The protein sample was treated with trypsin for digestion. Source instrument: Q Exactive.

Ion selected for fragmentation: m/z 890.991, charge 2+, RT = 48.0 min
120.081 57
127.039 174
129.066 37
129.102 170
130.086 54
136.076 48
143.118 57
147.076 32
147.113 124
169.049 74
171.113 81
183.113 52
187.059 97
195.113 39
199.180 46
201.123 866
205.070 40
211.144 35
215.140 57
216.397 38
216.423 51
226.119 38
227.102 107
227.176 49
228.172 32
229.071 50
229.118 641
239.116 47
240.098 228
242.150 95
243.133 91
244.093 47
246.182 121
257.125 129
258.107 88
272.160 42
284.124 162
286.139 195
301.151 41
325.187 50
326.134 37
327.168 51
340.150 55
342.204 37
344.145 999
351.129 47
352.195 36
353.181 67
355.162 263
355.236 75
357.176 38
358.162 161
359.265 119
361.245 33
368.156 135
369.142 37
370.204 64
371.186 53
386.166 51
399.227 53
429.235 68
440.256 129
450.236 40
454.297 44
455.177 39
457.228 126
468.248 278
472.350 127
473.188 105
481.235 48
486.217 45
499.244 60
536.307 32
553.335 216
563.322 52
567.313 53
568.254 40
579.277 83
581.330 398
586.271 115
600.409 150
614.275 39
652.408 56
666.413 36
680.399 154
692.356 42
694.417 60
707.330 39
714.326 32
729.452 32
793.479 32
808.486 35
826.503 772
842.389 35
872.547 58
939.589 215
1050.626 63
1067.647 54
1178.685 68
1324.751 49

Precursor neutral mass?
The neutral mass is 1779.967 Da, from (m/z − 1.00728) × 2.

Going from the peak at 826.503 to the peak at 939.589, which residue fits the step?
The gap equals 113.086 and corresponds to leucine or isoleucine (L/I), which has a residue mass of 113.084.

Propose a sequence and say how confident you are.
DIDLEQQLPEGALLVK, almost certain, 99%

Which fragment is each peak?
- 129.066: internal-GA
- 129.102: y1-H2O
- 130.086: y1-NH3
- 147.113: y1
- 199.180: internal-LL-CO
- 201.123: a2
- 211.144: internal-LP
- 215.140: internal-LE-CO
- 227.102: internal-PE
- 227.176: internal-LL
- 228.172: y2-H2O
- 229.118: b2
- 240.098: internal-EQ-H2O
- 242.150: internal-QL
- 243.133: internal-LE
- 246.182: y2
- 257.125: internal-QQ
- 258.107: internal-EQ
- 284.124: internal-PEG
- 326.134: b3-H2O
- 340.150: internal-DLE-H2O
- 342.204: internal-IDL
- 344.145: b3
- 355.162: internal-PEGA
- 355.236: internal-GALL
- 358.162: internal-DLE
- 359.265: y3
- 368.156: internal-EQQ-H2O
- 386.166: internal-EQQ
- 429.235: a4
- 457.228: b4
- 468.248: internal-QLPE
- 472.350: y4
- 486.217: internal-DLEQ
- 581.330: internal-PEGALL
- 586.271: b5
- 600.409: y6
- 714.326: b6
- 729.452: y7
- 808.486: y8-H2O
- 826.503: y8
- 842.389: b7
- 939.589: y9
- 1050.626: y10-NH3
- 1067.647: y10
- 1178.685: y11-NH3
- 1324.751: y12

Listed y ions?
y1, y2, y3, y4, y6, y7, y8, y9, y10 and y12.